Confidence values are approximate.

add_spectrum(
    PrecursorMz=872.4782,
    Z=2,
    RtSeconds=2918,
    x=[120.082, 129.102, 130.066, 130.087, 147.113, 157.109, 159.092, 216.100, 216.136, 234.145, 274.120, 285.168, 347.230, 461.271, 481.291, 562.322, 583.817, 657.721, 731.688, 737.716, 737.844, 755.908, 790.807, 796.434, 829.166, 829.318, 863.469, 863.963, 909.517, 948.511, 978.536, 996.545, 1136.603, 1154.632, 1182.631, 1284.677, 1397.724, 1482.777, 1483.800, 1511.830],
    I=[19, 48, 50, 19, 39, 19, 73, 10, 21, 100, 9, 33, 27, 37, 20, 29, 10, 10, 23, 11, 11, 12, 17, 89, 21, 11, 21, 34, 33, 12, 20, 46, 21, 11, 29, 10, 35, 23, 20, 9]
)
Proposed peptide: RQPVSLDLSWTNISK (confidence 99%)
Modifications: none; Molecular formula: C77H126N22O24; Monoisotopic mass: 1742.9315 Da; Mass error: +5.9 ppm; Bonds covered: 10 of 14; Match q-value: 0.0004; Measured neutral mass: 1742.942 Da
Fragment annotation: 129.102 -> y1-H2O, 130.087 -> y1-NH3, 147.113 -> y1, 159.092 -> immonium W, 216.100 -> int TN, 216.136 -> y2-H2O, 234.145 -> y2, 274.120 -> int SW, 285.168 -> b2, 347.230 -> y3, 461.271 -> y4, 481.291 -> b4, 562.322 -> y5, 755.908 -> b13++, 796.434 -> b7, 863.469 -> prec-H2O++, 863.963 -> prec-NH3++, 909.517 -> b8, 948.511 -> y8, 978.536 -> b9-H2O, 996.545 -> b9, 1154.632 -> a10, 1182.631 -> b10, 1397.724 -> b12

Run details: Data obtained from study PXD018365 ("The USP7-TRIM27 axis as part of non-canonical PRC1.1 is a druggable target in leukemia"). Derived from Homo sapiens. The study examines how the deubiquitinase USP7 and TRIM27 contribute to the non-canonical PRC1.1 Polycomb complex in leukemia cells. GFP-tagged Polycomb subunits or USP7 were pulled down from K562 nuclear extracts, and interactors were quantified label-free. Pull-downs compared USP7 inhibitor (P22077) treatment with DMSO vehicle. Sample conditions: strain: K562; genotype: expressing GFP-RING1B; treatment: vehicle (DMSO); extract: GFP-Trap pull-down. Protease for the digest: trypsin. Data were collected with HCD fragmentation on Q Exactive.